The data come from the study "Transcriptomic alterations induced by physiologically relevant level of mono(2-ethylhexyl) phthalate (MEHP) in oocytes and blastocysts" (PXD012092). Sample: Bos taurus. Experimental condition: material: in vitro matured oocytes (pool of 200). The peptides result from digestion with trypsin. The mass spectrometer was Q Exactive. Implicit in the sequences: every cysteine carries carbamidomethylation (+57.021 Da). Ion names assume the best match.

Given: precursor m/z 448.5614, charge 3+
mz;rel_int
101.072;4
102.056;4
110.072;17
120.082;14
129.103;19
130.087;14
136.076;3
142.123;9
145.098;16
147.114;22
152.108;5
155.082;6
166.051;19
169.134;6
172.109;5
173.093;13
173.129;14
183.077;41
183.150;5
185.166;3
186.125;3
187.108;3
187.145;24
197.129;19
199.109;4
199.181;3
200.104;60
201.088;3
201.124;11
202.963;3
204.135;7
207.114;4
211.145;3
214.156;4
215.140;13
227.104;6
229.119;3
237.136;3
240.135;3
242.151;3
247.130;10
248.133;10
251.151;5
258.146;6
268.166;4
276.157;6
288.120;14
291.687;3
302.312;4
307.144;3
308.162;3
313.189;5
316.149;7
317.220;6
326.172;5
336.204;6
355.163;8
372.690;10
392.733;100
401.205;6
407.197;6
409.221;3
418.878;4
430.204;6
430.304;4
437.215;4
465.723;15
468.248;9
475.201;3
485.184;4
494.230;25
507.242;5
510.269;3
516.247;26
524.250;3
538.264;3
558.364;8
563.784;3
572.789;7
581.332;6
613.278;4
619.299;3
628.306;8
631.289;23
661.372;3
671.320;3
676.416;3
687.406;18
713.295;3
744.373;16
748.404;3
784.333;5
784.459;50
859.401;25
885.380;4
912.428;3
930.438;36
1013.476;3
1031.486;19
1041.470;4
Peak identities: 147.114 = y1 +K | 276.157 = y2 +E | 407.197 = y3 +M | 494.230 = y4 +S | 631.289 = y5 +H | 316.149 = y5++ | 744.373 = y6 +L | 372.690 = y6++ | 859.401 = y7 +D | 430.204 = y7++ | 930.438 = y8 +A | 465.723 = y8++ | 1031.486 = y9 +T | 516.247 = y9++ | 572.789 = y10++ +L | 200.104 = b2 +AQ | 313.189 = b3 +L | 129.103 = y1-H2O | 130.087 = y1-NH3 | 258.146 = y2-H2O | 613.278 = y5-H2O | 307.144 = y5-H2O++ | 912.428 = y8-H2O | 1013.476 = y9-H2O | 507.242 = y9-H2O++ | 563.784 = y10-H2O++ | 628.306 = y11-NH3++ | 183.077 = b2-NH3 | 468.248 = b5-NH3 | 172.109 = a2 | 145.098 = TA-CO internal | 155.082 = TA-H2O internal | 173.093 = TA internal | 187.145 = LT-CO internal | 197.129 = LT-H2O internal | 201.124 = DL-CO internal | 214.156 = QL-CO internal | 215.140 = LT internal | 229.119 = DL internal | 242.151 = QL internal | 251.151 = LH internal | 288.120 = TAD internal | 401.205 = LTAD internal | 437.215 = ADLH internal | 485.184 = HSME internal | 101.072 = immonium Q | 102.056 = immonium E | 110.072 = immonium H
Peptide: AQLTADLHSMEK
Estimated confidence: 99%
Could also be: none
Formula: C56H94N16O20S
Mass error: +5.4 ppm
Matched intensity: 59%
Bond coverage: 10 of 11
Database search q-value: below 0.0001
Taxon: Bos taurus
Order not fixed by the main ion series: A1-Q2